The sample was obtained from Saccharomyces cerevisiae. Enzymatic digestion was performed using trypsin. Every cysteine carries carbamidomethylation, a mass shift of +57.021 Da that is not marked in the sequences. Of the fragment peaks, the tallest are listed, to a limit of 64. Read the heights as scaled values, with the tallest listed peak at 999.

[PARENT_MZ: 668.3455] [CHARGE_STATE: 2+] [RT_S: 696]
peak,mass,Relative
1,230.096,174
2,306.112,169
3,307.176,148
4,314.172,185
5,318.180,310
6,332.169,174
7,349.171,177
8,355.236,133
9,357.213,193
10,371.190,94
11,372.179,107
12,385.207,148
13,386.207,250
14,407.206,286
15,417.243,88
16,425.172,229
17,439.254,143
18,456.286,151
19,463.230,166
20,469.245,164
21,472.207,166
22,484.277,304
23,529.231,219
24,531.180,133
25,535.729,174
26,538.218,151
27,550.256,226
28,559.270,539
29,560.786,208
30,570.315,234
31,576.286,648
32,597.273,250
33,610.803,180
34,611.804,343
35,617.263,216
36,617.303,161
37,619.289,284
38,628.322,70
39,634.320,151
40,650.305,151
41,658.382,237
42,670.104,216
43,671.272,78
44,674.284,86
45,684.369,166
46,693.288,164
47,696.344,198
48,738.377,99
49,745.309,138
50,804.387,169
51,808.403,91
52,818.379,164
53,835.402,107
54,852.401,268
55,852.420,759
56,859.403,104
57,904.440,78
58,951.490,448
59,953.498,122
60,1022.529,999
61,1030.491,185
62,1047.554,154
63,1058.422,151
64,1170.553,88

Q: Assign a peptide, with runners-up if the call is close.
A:
* IAEAVNNYNSLK [0.99]

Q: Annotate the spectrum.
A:
- 1022.53: y9
- 852.42: y7
- 576.29: y10++
- 951.49: y8
- 611.80: y11++
- 484.28: b5
- 357.21: a4
- 314.17: b3
- 385.21: b4
- 835.40: y7-NH3
- 738.38: y6
- 371.19: int. AEAV

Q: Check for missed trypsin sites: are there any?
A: Count: 0.

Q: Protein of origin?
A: Biogenesis of lysosome-related organelles complex 1 subunit CNL1 (CNL1, Q06333), residues 104 to 115.

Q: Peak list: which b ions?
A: b3, b4 and b5.

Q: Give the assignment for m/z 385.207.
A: The ion at m/z 385.207 is b4, corresponding to the first 4 residues (IAEA), charge 1+.